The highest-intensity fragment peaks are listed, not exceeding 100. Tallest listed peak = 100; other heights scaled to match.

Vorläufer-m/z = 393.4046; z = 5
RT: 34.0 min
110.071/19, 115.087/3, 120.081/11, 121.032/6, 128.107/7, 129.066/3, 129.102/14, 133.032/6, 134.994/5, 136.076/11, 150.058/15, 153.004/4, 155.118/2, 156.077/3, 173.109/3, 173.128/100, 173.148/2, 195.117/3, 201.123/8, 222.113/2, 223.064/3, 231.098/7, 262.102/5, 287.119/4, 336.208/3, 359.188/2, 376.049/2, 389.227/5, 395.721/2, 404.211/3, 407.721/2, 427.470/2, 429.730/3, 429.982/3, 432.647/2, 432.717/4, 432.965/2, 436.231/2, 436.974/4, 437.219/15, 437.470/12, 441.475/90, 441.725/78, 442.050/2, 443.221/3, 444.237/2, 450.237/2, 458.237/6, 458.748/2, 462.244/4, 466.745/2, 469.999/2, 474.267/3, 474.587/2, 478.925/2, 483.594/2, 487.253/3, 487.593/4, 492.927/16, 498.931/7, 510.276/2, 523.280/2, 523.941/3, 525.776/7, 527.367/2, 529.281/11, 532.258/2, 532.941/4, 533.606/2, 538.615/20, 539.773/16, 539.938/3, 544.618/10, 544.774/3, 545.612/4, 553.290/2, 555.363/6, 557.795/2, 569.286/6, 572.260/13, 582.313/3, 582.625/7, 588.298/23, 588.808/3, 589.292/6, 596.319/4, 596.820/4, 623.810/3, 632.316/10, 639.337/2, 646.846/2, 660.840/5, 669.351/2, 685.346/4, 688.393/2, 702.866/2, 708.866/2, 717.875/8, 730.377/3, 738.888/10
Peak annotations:
ion	m/z
H immonium	110.071
Y immonium	136.076
y1	150.058
a2	173.128
b2	201.123
y3 2+	222.113
y2	287.119
b9 2+	429.730
y3	443.221
y8-NH3 2+	544.774
y13 3+	545.612
y8 2+	553.290
y14 3+	569.286
y4	572.260
y15 3+	588.298
y9 2+	588.808
y10-NH3 2+	623.810
y10 2+	632.316
y5	685.346
Sequence: SIGARSQSARTYLERHM 0.99
Chemical formula: C81H135N29O26S; Monoisotopic mass: 1961.9854 Da; Precursor mass error: +0.6 ppm; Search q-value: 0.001; Species: Homo sapiens; Order taken from the database: S1-I2, R5-Q7, R10-Y12

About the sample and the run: The study's record names Escherichia coli and Homo sapiens. The sample: strain: A549; material: cells. These are peptides measured without any protease digest. Which instrument and fragmentation? Orbitrap Exploris 480 and HCD.